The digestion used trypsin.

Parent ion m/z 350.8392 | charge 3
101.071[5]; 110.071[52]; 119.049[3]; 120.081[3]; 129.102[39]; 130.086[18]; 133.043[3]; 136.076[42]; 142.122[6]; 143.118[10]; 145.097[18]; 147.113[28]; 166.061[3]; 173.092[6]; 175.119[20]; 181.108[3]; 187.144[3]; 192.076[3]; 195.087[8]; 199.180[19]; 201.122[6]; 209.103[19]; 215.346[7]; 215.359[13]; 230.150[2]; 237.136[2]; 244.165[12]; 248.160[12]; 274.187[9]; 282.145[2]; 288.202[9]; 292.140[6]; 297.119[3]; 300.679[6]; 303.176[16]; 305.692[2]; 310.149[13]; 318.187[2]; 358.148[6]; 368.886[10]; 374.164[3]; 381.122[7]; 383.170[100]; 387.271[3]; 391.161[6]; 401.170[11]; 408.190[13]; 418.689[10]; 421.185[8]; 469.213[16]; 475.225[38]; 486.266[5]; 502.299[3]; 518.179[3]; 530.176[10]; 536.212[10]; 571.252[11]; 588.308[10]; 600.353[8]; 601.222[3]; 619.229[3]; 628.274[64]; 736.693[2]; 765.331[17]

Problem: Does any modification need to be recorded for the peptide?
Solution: Yes, as follows: carbamidomethylation on C7.

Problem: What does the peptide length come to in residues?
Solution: Peptide length = 9 residues.

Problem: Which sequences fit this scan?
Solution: LTAHGYC(cam)TK (firm, 99%)

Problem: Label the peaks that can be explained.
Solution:
- 110.071: Imm-H
- 129.102: y1-H2O
- 130.086: y1-NH3
- 133.043: Imm-C(cam)
- 136.076: Imm-Y
- 145.097: internal TA-CO
- 147.113: y1
- 173.092: internal TA
- 181.108: internal AH-CO
- 187.144: a2
- 195.087: internal HG
- 209.103: internal AH
- 230.150: y2-H2O
- 248.160: y2
- 292.140: internal TAH-H2O
- 310.149: internal TAH
- 358.148: internal HGY
- 374.164: y6-H2O(2+)
- 381.122: internal GYC(cam)
- 383.170: y6(2+)
- 391.161: y3-NH3
- 408.190: y3
- 418.689: y7(2+)
- 469.213: y8(2+)
- 518.179: internal HGYC(cam)
- 571.252: y4
- 628.274: y5
- 765.331: y6

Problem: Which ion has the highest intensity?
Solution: You are looking at y6(2+) at m/z 383.170, which corresponds to the last 6 residues (HGYCTK), charge 2+.

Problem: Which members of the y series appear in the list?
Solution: y1, y2, y3, y4, y5, y6, y7 and y8.

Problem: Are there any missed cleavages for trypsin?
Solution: Missed sites: 0.

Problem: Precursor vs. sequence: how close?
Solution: The expected m/z is 350.8394, making the error -0.6 ppm.